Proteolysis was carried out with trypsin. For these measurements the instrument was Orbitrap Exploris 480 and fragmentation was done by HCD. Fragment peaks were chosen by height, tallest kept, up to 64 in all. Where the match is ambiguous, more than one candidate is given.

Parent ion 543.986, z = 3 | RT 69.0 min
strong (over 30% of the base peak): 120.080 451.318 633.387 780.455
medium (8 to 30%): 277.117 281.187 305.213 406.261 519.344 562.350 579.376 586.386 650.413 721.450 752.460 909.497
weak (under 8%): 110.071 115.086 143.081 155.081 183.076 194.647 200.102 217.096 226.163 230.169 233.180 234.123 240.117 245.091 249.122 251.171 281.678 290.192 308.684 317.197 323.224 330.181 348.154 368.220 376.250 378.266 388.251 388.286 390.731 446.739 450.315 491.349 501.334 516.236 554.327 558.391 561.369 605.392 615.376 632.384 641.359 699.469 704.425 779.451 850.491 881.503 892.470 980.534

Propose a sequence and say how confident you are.
[TMTpro]-TLNFEAAQK[TMTpro]
How sure: near certain, 99%

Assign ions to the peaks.
451.318 y1
226.163 y1++
579.376 y2
290.192 y2++
650.413 y3
721.450 y4
850.491 y5
406.261 b1
519.344 b2
633.387 b3
780.455 b4
909.497 b5
980.534 b6
561.369 y2-H2O
562.350 y2-NH3
281.678 y2-NH3++
317.197 y3-NH3++
704.425 y4-NH3
501.334 b2-H2O
615.376 b3-H2O
892.470 b5-NH3
378.266 a1
491.349 a2
605.392 a3
752.460 a4
881.503 a5
115.086 internal-AA-CO
143.081 internal-AA
200.102 internal-AQ
249.122 internal-FE-CO
277.117 internal-FE
348.154 internal-FEA
120.080 Imm-F
305.213 whole tag

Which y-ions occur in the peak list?
y1, y2, y3, y4 and y5.

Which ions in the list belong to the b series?
b1, b2, b3, b4, b5 and b6.

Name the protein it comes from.
Versican core protein (VCAN, P13611), residues 162 to 170.

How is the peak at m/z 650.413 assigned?
m/z 650.413 is assigned as y3, that is, the last 3 residues (AQK), charge 1+.